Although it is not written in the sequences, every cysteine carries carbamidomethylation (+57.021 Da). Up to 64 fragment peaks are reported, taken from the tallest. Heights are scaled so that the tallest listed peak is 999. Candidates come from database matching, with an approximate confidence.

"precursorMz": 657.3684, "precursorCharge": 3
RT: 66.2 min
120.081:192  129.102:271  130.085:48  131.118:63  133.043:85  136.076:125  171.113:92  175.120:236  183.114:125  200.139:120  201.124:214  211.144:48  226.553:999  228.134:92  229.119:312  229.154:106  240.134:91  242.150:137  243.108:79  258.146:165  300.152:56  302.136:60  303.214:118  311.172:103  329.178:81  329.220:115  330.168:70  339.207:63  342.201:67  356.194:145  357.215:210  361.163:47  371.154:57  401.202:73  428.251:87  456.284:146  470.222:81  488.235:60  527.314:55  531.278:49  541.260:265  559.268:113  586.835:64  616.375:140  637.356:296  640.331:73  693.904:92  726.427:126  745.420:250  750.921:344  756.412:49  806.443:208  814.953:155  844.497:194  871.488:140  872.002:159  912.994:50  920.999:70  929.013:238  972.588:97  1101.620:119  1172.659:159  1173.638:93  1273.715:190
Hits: {"LDLQNITAEKVEALEKR": 0.99}
PTMs: none
Calculated mass: 1969.0844 Da
Explained intensity: 53%
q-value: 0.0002
Source protein: Uncharacterized protein (CBS1_06100, A0ABX5QSS1)
Protein positions: 176-192
Taxon: Fervidobacterium changbaicum
Ions assigned: y1 (175.120); y2 (303.214); y5 (616.375); y6 (745.420); y7 (844.497); y8 (972.588); y9 (1101.620); y10 (1172.659); y10^2 (586.835); y11 (1273.715); y11^2 (637.356); y12^2 (693.904); y13^2 (750.921); y14^2 (814.953); y15^2 (871.488); y16^2 (929.013); b2 (229.119); b3 (342.201); y14-NH3^2 (806.443); a2 (201.124); int(NI-CO) (200.139); int(NI) (228.134); int(EK-H2O) (240.134); int(LQ) (242.150); int(QN) (243.108); int(EK) (258.146); int(TAE) (302.136); int(LQN) (356.194); int(EKV) (357.215); int(AEKV) (428.251)

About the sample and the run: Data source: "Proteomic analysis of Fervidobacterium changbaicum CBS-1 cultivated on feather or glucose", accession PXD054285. Sample species: Fervidobacterium changbaicum. Recorded for this sample: strain: CBS-1; genome: CP026721. The protease used was trypsin. Acquisition was done on Orbitrap Exploris 480.